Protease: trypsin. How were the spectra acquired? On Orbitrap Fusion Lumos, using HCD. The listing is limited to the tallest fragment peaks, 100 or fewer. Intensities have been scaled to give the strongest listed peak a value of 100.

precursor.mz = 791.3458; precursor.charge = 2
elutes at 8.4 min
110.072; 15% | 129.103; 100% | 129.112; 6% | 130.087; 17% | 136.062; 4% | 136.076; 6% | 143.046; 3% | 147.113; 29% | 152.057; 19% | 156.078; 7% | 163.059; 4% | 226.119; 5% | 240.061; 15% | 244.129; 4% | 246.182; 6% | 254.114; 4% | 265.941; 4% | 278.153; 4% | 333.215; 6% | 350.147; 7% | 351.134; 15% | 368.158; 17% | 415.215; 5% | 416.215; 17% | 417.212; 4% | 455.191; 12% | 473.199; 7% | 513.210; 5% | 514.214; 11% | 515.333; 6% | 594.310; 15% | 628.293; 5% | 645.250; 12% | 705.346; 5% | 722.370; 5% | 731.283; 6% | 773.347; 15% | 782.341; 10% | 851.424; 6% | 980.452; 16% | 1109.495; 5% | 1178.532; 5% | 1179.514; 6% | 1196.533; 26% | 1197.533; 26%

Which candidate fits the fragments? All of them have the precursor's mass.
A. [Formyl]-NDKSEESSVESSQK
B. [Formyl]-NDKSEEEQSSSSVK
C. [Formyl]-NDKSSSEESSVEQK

B
The b and y ions that match come to 8 for A, 12 for B and 5 for C.

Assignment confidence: fairly confident
Fragment ions: {"y1+": 147.113, "y2+": 246.182, "y3+": 333.215, "y6+": 594.310, "y7+": 722.370, "y8+": 851.424, "y9+": 980.452, "y10+": 1109.495, "y11+": 1196.533, "b1+": 143.046, "b4+": 473.199, "b6+": 731.283, "y1-H2O+": 129.103, "y1-NH3+": 130.087, "y7-NH3+": 705.346, "y11-H2O+": 1178.532, "y11-NH3+": 1179.514, "b2-H2O+": 240.061, "b3-H2O+": 368.158, "b4-H2O+": 455.191, "parent-H2O++": 782.341, "int DK": 244.129, "y11+ iso1": 1197.533}